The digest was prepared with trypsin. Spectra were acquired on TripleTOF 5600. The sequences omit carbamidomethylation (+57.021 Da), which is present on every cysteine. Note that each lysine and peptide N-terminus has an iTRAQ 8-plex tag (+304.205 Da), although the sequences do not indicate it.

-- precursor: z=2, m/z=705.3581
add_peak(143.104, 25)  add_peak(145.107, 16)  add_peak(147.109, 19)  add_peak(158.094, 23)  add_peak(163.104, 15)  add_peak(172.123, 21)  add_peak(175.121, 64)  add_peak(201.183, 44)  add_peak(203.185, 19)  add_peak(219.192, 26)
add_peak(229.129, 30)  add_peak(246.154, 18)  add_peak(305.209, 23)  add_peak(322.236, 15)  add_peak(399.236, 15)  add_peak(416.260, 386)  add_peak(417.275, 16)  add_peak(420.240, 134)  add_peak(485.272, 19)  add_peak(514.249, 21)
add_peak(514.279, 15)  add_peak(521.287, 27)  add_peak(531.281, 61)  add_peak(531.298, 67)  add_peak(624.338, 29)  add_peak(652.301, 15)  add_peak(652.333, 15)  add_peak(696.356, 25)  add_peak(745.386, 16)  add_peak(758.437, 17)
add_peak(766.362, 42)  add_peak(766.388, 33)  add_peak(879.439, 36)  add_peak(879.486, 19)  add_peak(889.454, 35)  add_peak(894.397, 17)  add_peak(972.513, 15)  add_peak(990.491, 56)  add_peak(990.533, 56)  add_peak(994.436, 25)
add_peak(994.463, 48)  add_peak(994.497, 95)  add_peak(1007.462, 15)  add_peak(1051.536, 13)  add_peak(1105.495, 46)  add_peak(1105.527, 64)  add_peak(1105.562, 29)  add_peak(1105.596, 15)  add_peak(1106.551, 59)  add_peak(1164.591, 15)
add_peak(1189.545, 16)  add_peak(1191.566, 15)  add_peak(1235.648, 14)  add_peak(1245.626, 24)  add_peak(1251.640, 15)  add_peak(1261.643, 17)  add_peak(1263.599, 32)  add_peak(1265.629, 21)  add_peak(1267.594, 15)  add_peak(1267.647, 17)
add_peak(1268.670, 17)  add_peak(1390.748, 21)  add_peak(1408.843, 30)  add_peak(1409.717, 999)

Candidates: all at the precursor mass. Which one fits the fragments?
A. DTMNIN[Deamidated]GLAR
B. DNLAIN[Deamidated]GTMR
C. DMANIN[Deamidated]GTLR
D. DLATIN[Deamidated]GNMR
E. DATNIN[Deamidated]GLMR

A, i.e. DTMNIN[Deamidated]GLAR. Matched ions (b and y): 14 for A, 4 for B, 4 for C, 5 for D and 4 for E.

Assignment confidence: very strong, 99%
Peaks accounted for: 158.09 (y1-NH3), 175.12 (y1), 229.13 (y2-NH3), 246.15 (y2), 399.24 (y4-NH3), 416.26 (y4), 420.24 (b1), 521.29 (b2), 531.28 (y5), 624.34 (a3), 652.33 (b3), 696.36 (parent-H2O²⁺), 766.36 (b4), 879.44 (b5), 889.45 (y8), 990.49 (y9), 994.50 (b6), 1164.59 (b8), 1235.65 (b9)